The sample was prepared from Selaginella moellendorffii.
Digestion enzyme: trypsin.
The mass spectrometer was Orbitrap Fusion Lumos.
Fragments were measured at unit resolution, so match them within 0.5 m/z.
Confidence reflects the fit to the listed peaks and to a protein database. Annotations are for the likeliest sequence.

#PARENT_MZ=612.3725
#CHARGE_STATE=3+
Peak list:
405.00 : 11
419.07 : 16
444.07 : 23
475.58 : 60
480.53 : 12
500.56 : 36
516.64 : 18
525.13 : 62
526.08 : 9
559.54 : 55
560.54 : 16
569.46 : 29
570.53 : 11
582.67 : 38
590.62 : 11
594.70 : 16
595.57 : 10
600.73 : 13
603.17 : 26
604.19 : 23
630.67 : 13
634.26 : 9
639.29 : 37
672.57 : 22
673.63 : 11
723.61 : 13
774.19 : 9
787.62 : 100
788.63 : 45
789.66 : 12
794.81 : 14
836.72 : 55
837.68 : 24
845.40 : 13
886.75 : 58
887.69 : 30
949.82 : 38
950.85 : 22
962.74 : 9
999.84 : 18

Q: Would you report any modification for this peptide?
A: No, none.

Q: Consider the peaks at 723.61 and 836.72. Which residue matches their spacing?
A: The gap is 113.11, which matches leucine or isoleucine (L/I), residue mass 113.08.

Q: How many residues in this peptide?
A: 17 residues long.

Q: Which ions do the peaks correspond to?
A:
559.54,y(5)
672.57,y(6) +L
787.62,y(7) +D
886.75,y(8) +V
444.07,y(8)++
999.84,y(9) +I
500.56,y(9)++
634.26,y(12)++ +PGI
569.46,b(5)
723.61,b(7) +PG
836.72,b(8) +I
419.07,b(8)++
949.82,b(9) +I
475.58,b(9)++
525.13,b(10)++ +V
582.67,b(11)++ +D
639.29,b(12)++ +L
794.81,b(15)++ +PTI
845.40,b(16)++ or y(16)-H2O++
560.54,y(5) isotope
570.53,b(5) isotope
673.63,y(6) isotope
788.63,y(7) isotope
837.68,b(8) isotope
887.69,y(8) isotope
950.85,b(9) isotope

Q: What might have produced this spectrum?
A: KNVNLPGIIVDLPTITK
Certainty: 99%

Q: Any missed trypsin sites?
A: Cleavage did not occur after K1; the total is 1.

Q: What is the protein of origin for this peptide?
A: Pyruvate kinase (SELMODRAFT_139314, D8QPS6), residues 177 to 193.